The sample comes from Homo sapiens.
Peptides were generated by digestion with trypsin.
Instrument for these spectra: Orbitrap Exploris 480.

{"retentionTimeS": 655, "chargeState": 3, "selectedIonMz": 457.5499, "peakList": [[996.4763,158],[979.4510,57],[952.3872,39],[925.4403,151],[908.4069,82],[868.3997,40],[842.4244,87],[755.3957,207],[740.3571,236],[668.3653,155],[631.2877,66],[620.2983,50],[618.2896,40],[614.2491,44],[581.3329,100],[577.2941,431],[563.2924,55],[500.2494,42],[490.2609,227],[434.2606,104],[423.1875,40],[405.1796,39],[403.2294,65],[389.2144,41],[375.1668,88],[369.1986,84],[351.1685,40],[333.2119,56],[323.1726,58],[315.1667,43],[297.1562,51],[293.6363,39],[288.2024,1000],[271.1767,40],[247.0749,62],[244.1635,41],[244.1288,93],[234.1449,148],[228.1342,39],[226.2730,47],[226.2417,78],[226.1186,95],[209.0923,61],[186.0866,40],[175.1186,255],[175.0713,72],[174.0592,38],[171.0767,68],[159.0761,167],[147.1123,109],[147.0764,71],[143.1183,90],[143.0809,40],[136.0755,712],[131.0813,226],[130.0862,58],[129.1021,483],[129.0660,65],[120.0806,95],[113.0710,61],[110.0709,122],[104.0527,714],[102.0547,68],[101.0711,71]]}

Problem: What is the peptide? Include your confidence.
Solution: MDKAGQYSSDLR
Match confidence: very strong

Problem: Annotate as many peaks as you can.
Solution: 101.0711: imm(Q); 104.0527: imm(M); 129.0660: internal AG; 136.0755: imm(Y); 147.0764: internal SS-CO; 175.0713: internal SS; 175.1186: y1; 186.0866: internal GQ; 244.1288: internal DK; 247.0749: b2; 271.1767: y2-NH3; 288.2024: y2; 315.1667: internal DKA; 375.1668: b3; 403.2294: y3; 490.2609: y4; 577.2941: y5; 620.2983: y11++; 631.2877: b6; 740.3571: y6; 908.4069: y8-NH3; 925.4403: y8; 979.4510: y9-NH3; 996.4763: y9
Likely also present: ASSSFTVSK, charge 2, m/z 457.23; its peaks: 147.1123: y1; 159.0761: b2; 234.1449: y2; 333.2119: y3; 434.2606: y4; 581.3329: y5; 668.3653: y6; 755.3957: y7; 842.4244: y8